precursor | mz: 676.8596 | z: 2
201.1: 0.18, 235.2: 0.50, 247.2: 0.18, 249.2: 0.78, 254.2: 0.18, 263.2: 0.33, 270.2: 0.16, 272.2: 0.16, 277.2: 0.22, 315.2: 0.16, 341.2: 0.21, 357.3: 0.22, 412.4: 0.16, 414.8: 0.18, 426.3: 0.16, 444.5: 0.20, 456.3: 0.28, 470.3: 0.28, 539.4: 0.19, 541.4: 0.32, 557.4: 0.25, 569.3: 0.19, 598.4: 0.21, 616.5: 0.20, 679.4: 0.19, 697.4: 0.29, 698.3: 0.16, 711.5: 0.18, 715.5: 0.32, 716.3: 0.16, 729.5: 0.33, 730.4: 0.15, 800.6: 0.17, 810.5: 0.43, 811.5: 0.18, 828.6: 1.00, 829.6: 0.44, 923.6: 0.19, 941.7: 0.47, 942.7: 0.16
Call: ISALSEAGVIYVM (confident, 98%)
Formula: C61H101N13O19S
Calculated monoisotopic mass: 1351.7057 Da
Share of listed intensity explained: 50%
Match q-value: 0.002
Neutral mass: 1351.705 Da
Fragment assignments:
b2	201.1
y2	249.2
b3-H2O	254.2
b3	272.2
a4	357.3
y3	412.4
a5	444.5
b8-H2O	711.5
b8	729.5
b8 isotope	730.4
b9-H2O	810.5
b9-H2O isotope	811.5
b9	828.6
b9 isotope	829.6
b10-H2O	923.6
b10	941.7
b10 isotope	942.7

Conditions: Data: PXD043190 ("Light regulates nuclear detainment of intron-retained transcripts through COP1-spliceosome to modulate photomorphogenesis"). The sample originates from Arabidopsis thaliana. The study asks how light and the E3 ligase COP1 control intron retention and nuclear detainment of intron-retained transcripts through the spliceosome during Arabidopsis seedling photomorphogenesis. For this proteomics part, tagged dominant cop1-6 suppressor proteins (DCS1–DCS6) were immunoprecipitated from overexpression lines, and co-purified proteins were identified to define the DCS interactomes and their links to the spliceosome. Sample details: genotype: DCS4 overexpression (Flag tag); treatment: immunoprecipitation bait DCS4 (Flag tag). Protein cleavage by trypsin. These are HCD spectra acquired on Orbitrap Fusion. Fragment m/z values are accurate only to about 0.5.